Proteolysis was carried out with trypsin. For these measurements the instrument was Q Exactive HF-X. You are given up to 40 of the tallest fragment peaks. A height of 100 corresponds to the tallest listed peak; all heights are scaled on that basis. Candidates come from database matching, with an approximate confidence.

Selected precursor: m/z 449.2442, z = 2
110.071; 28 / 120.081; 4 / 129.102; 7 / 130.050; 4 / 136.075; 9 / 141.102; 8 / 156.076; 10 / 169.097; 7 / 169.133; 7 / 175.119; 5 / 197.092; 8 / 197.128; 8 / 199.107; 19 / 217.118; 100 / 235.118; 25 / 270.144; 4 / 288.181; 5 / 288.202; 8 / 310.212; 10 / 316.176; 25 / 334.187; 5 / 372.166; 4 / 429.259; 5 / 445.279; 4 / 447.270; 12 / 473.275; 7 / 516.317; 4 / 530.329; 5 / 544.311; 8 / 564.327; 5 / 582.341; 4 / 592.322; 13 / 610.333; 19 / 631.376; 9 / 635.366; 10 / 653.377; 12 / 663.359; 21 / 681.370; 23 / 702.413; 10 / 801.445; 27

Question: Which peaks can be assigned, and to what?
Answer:
imm H	110.071
imm Y	136.075
int. AP-CO	141.102
int. AP	169.097
int. PV-CO	169.133
int. PV	197.128
y2-H2O	199.107
y2	217.118
b2	235.118
y3-H2O	270.144
int. PVL	310.212
b3-H2O	316.176
b3	334.187
b4-H2O	429.259
b4	447.270
int. PVLY	473.275
int. PVLYA	544.311
a5	582.341
b5-H2O	592.322
b5	610.333
a6	653.377
b6	681.370

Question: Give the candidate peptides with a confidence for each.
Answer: HPVLYAPT (0.99)

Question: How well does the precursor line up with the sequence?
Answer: The calculated m/z equals 449.2451; accordingly, the error equals -2.0 ppm.

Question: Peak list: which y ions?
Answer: y2.

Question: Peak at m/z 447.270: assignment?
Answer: What appears at m/z 447.270 is b4, namely the first 4 residues (HPVL), charge 1+.

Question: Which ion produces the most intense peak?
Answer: The peak at m/z 217.118 is assigned to y2, which represents the last 2 residues (PT), charge 1+.